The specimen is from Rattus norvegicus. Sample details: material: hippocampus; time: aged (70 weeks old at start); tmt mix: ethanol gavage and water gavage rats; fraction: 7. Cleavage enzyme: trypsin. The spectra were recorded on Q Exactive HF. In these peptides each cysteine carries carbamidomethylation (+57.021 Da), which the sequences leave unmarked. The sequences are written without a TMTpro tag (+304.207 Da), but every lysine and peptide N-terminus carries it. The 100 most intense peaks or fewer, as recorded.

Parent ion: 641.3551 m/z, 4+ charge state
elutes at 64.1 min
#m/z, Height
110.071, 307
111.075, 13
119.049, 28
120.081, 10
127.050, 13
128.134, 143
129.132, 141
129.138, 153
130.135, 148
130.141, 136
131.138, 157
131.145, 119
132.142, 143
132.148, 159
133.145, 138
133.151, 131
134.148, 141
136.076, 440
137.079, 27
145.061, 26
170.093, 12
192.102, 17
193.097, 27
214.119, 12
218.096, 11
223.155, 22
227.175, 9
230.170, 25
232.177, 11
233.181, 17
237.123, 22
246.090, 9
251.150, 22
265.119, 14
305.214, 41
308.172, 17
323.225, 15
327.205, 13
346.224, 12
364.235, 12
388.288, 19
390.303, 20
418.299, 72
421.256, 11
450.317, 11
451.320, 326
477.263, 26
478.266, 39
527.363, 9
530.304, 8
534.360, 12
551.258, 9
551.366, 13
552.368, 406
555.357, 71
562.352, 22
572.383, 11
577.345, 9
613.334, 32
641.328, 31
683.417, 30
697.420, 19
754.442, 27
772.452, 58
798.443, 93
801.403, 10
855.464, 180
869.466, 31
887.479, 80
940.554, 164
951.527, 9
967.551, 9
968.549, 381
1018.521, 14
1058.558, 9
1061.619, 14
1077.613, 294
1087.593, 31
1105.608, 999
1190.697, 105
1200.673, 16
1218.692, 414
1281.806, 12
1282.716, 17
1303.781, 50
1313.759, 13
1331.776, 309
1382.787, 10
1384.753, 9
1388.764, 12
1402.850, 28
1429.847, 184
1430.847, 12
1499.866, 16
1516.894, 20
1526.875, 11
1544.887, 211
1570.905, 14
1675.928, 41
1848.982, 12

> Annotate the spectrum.
451.320 → y1
552.368 → y2
772.452 → y4
887.479 → y5
1018.521 → y6
418.299 → b1
555.357 → b2
683.417 → b3
798.443 → b4
855.464 → b5
968.549 → b6
1105.608 → b7
1218.692 → b8
1331.776 → b9
1544.887 → b11
1675.928 → b12
534.360 → y2-H2O
697.420 → y3-H2O
754.442 → y4-H2O
869.466 → y5-H2O
951.527 → b6-NH3
1087.593 → b7-H2O
1200.673 → b8-H2O
1313.759 → b9-H2O
1526.875 → b11-H2O
390.303 → a1
527.363 → a2
940.554 → a6
1077.613 → a7
1190.697 → a8
1303.781 → a9
1516.894 → a11
214.119 → internal-VN
218.096 → internal-NM-CO
223.155 → internal-IH-CO
227.175 → internal-IL
237.123 → internal-YT-CO
246.090 → internal-NM
251.150 → internal-IH
265.119 → internal-YT
308.172 → internal-GIH
327.205 → internal-LVN
364.235 → internal-IHI
421.256 → internal-GIHI
110.071 → imm H
136.076 → imm Y
305.214 → cleaved tag
128.134 → reporter ion
129.132 → reporter ion
129.138 → reporter ion
130.135 → reporter ion
130.141 → reporter ion
131.138 → reporter ion
131.145 → reporter ion
132.142 → reporter ion
132.148 → reporter ion
133.145 → reporter ion
133.151 → reporter ion
134.148 → reporter ion
111.075 → imm H 13C
137.079 → imm Y 13C

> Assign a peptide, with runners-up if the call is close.
IHQDGIHILVNMN[Deamidated]GYTK, secure

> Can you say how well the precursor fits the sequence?
Computed m/z 641.3553, giving -0.3 ppm error.

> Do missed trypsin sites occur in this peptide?
It has none.